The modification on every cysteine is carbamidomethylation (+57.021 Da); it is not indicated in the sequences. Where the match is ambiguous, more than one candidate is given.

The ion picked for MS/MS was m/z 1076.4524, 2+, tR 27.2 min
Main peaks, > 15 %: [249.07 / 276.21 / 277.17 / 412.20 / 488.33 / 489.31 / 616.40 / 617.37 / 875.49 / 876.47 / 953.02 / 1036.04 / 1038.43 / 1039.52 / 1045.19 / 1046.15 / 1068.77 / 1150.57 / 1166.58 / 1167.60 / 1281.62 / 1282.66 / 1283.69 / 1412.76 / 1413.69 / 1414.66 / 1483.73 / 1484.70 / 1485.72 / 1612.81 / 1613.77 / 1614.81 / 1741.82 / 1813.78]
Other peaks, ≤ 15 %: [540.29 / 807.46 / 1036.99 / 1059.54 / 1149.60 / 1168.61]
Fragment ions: 276.21 -> y_2+ +TR; 488.33 -> y_4+ +PD; 616.40 -> y_5+ +K; 875.49 -> y_8+ +GSD; 1038.43 -> y_9+ +Y; 1166.58 -> y_10+ +Q; 1281.62 -> y_11+ +D; 1412.76 -> y_12+ +M; 1483.73 -> y_13+ +A; 1612.81 -> y_14+ +E; 249.07 -> b_2+ +M[Oxidation]T; 412.20 -> b_3+ +Y; 540.29 -> b_4+ +Q; 1149.60 -> y_10-NH3+; 489.31 -> y_4+ M+1; 617.37 -> y_5+ M+1; 876.47 -> y_8+ M+1
Candidates, best first:
* M[Oxidation]TYQEAMDQYGSDKPDTR - 0.99
Modified residues: oxidation on M1
Theoretical neutral mass: 2150.8885 Da
Error: +0.8 ppm
Bonds covered: 12 of 17
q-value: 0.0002
Precursor neutral mass: 2150.890 Da
Residues the ladder does not order: M1-T2, G11-D13, P15-D16, T17-R18

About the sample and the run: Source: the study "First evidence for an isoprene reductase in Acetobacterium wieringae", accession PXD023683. Recorded for this sample: organism: enrichment culture (Acetobacterium wieringae and Comamonas sp.); material: cells; medium: H2/bicarbonate minimal medium; treatment: isoprene; time: 10 days. The sample was digested using trypsin. Fragmentation by HCD; spectra measured on Orbitrap Fusion Lumos. Fragment tolerance: 0.5 m/z.